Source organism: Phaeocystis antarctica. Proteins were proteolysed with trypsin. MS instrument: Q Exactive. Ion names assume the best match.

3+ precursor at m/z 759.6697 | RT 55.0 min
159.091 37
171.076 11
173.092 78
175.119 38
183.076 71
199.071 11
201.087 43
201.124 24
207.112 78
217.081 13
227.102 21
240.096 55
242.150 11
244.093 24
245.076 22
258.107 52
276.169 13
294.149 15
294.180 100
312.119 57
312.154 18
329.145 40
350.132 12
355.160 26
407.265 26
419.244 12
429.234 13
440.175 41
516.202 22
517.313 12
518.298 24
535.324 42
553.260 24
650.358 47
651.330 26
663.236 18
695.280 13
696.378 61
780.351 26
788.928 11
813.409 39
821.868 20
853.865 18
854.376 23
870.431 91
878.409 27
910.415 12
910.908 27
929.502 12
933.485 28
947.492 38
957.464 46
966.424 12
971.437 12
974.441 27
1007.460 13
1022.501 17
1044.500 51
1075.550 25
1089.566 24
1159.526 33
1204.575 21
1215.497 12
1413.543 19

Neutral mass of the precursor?
2275.987 Da, where the mass equals 3 times (m/z − 1.00728).

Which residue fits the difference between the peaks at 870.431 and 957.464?
Between the peaks lies a gap of 87.033, matching serine (S), for which the residue mass is 87.032.

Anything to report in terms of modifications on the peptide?
Yes, the following: oxidation on M6.

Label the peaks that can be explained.
294.180 (y2), 407.265 (y3), 535.324 (y4), 650.358 (y5), 813.409 (y6), 870.431 (y7), 957.464 (y8), 1044.500 (y9), 1159.526 (y10), 780.351 (y13^2), 853.865 (y14^2), 910.415 (y15^2), 974.441 (y16^2), 201.087 (b2), 276.169 (y2-18), 517.313 (y4-18), 518.298 (y4-17), 821.868 (y14-64^2), 878.409 (y15-64^2), 183.076 (b2-18), 312.119 (b3-18), 440.175 (b4-18), 553.260 (b5-18), 971.437 (b8-18), 1215.497 (b10-18), 695.280 (b12-18^2), 173.092 (a2), 217.081 (int(DE-28)), 240.096 (int(EQ-18)), 242.150 (int(QL)), 244.093 (int(DQ)), 245.076 (int(DE)), 258.107 (int(EQ)), 329.145 (int(AEQ)), 516.202 (int(RDED)), 910.908 (y15^2+i)

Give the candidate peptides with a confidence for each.
EAEQLM(ox)RDEDSSGYDQIFK
Confidence in the match: near certain

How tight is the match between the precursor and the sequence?
Calculated m/z: 759.6707; error: -1.3 ppm.

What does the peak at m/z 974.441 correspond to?
At m/z 974.441: y16^2, corresponding to the last 16 residues (QLMRDEDSSGYDQIFK), charge 2+.

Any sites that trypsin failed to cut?
1 altogether: after R7.